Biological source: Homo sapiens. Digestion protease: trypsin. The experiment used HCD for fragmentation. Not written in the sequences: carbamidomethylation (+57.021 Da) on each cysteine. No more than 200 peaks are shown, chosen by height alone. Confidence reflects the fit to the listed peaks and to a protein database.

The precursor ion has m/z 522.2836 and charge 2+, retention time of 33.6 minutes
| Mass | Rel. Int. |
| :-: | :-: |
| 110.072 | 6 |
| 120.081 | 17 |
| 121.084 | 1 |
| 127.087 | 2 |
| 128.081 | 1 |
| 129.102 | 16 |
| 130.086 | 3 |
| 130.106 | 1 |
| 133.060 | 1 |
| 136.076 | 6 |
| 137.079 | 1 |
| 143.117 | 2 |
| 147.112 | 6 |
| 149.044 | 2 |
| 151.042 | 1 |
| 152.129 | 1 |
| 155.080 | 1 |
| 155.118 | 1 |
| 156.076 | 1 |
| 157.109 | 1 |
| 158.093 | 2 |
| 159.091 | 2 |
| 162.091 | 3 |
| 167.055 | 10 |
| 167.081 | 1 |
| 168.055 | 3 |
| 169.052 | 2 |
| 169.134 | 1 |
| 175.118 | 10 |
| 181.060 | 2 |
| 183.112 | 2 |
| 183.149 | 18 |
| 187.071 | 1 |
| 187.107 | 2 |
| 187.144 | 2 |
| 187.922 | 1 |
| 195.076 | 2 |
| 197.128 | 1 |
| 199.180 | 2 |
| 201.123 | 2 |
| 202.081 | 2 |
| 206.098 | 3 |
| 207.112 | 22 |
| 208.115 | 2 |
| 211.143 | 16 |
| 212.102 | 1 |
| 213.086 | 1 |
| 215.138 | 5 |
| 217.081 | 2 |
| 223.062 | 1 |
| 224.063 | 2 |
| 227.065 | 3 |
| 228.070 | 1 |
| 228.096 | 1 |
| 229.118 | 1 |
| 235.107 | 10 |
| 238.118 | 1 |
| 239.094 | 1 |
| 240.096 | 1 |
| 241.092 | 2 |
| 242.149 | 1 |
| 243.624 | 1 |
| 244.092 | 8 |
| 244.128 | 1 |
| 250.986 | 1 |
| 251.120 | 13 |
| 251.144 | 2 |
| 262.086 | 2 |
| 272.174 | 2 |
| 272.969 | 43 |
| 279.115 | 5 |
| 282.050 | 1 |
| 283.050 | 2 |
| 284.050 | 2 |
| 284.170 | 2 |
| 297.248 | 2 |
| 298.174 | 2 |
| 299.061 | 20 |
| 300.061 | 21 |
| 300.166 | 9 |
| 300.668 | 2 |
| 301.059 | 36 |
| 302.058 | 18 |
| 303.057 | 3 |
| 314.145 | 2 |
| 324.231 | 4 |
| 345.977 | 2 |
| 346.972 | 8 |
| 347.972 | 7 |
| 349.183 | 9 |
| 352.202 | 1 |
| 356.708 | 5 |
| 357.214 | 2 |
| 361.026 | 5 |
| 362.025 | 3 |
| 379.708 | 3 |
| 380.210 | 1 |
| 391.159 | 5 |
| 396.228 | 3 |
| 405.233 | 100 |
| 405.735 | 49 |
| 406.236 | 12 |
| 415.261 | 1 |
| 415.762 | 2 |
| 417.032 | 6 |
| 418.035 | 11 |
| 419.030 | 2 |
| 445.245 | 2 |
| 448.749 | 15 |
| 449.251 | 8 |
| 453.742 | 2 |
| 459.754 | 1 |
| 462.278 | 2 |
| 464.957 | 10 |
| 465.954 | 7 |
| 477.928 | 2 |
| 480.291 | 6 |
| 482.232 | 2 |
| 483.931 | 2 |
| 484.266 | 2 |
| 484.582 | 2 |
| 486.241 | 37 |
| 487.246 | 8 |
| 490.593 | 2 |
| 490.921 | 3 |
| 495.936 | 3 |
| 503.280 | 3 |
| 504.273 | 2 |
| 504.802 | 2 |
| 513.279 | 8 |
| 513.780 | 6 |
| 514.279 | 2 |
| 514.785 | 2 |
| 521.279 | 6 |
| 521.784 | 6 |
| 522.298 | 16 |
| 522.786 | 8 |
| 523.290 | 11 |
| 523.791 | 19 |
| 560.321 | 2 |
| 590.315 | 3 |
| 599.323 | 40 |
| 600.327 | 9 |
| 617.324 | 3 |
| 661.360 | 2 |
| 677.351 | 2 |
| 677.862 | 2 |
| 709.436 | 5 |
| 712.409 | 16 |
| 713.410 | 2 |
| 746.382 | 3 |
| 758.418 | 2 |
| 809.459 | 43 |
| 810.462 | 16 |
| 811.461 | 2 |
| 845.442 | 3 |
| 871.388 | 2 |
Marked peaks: 175.118: y1 +R | 349.183: y3 +SS | 486.241: y4 +H | 243.624: y4²⁺ | 599.323: y5 +L | 300.166: y5²⁺ | 712.409: y6 +L | 356.708: y6²⁺ | 809.459: y7 +P | 405.233: y7²⁺ | 448.749: y8²⁺ +S | 235.107: b2 +FS | 445.245: b4 +PL | 157.109: y1-H2O | 158.093: y1-NH3 | 396.228: y7-H2O²⁺ | 207.112: a2 | 513.279: precursor-H2O²⁺ | 183.149: int. PL-CO | 211.143: int. PL | 298.174: int. SPL | 110.072: imm H | 120.081: imm F | 121.084: imm F M+1 | 208.115: a2 M+1 | 300.668: y5²⁺ M+1 | 405.735: y7²⁺ M+1 | 406.236: y7²⁺ M+2 | 449.251: y8²⁺ M+1 | 487.246: y4 M+1 | 513.780: precursor-H2O²⁺ M+1 | 514.279: precursor-H2O²⁺ M+2 | 514.785: precursor-H2O²⁺ M+3 | 600.327: y5 M+1 | 713.410: y6 M+1 | 810.462: y7 M+1 | 811.461: y7 M+2
Match: FSPLLHSSR, near certain, 99%
PTMs: none | Formula: C47H74N14O13 | Theoretical neutral mass: 1042.5560 Da | Mass error: -3.2 ppm | Intensity explained: 50% | Bonds covered: 7 of 8 | Taxon: Homo sapiens | Precursor neutral mass: 1042.553 Da | Order taken from the database: none